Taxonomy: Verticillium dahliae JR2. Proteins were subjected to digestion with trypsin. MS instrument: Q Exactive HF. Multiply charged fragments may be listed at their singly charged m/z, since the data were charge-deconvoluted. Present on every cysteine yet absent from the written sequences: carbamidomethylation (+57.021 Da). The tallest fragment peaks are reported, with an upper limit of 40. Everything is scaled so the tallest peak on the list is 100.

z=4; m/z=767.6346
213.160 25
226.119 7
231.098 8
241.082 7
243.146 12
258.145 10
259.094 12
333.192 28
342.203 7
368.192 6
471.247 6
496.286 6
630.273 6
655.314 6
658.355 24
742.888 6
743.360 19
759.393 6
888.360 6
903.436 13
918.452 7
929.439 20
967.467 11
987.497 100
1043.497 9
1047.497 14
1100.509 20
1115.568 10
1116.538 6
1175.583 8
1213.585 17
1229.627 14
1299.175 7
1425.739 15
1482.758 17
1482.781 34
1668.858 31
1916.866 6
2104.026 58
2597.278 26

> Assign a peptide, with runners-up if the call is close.
IVEEPSSKDDIWWGPVNKPMTPEVWK, very strong

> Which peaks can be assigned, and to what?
{"213.160": "b(2)", "231.098": "int EE-CO", "241.082": "int EE-H2O", "243.146": "int NK", "259.094": "int EE", "333.192": "y(2)", "342.203": "b(3)", "368.192": "int GPVN", "471.247": "b(4)", "630.273": "int PSSKDD", "655.314": "int PMTPEV", "658.355": "y(5)", "759.393": "y(6)", "967.467": "b(9)-H2O", "987.497": "y(8)", "1100.509": "b(10)", "1213.585": "b(11)", "1229.627": "y(10)", "1425.739": "y(12)", "1482.781": "y(13)", "1668.858": "y(14)", "2597.278": "y(22)"}

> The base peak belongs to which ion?
m/z 987.497, ion y(8), the last 8 residues (PMTPEVWK), charge 1+.

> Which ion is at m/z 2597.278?
The peak at m/z 2597.278 is y(22): the last 22 residues (PSSKDDIWWGPVNKPMTPEVWK), charge 1+.